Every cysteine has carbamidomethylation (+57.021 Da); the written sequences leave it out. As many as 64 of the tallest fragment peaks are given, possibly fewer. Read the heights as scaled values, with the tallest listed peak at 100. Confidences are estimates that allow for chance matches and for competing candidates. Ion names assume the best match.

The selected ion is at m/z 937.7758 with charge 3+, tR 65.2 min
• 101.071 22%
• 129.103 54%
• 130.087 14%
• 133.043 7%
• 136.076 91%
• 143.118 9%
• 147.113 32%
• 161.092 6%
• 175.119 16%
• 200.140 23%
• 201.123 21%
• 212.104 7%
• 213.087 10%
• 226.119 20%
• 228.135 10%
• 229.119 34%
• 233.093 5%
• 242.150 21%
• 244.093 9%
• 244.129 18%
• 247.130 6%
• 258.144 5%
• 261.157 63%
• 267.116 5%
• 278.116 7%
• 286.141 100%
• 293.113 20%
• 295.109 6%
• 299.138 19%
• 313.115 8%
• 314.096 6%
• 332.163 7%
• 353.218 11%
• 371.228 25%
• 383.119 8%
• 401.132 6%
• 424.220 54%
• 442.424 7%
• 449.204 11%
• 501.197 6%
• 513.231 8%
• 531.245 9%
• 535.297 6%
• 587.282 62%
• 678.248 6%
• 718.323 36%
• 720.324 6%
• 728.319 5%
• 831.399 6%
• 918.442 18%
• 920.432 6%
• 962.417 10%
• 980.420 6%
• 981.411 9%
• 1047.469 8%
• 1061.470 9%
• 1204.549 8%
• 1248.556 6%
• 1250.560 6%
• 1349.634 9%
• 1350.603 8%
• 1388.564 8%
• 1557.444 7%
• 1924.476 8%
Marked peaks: y1 (147.113) | y2 (261.157) | y3 (424.220) | y4 (587.282) | y5 (718.323) | y6 (831.399) | y7 (918.442) | y8 (1047.469) | y10 (1248.556) | y24²⁺ (1349.634) | b2 (229.119) | b3 (286.141) | b9 (980.420) | y1-H2O (129.103) | y1-NH3 (130.087) | y2-NH3 (244.129) | b9-H2O (962.417) | b10-H2O (1061.470) | a2 (201.123) | a3 (258.144) | LQ internal (242.150) | NE internal (244.093) | MY-CO internal (267.116) | YN internal (278.116) | YE internal (293.113) | MY internal (295.109) | SLM internal (332.163) | DGLY internal (449.204) | imm. Q (101.071) | imm. Y (136.076)
Proposed sequence: IDGLYESDSVAALQTSNESLMYYNK
Conf.: 98%
Could also be: n/a
Mods: none | Mass error: +3.5 ppm | Bonds covered: 13 of 24 | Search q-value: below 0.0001 | Neutral mass: 2810.306 Da

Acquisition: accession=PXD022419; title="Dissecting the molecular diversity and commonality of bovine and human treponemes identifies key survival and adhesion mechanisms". The sample: material: cell pellet. Proteins were subjected to digestion with trypsin. The experiment used Q Exactive as its mass spectrometer.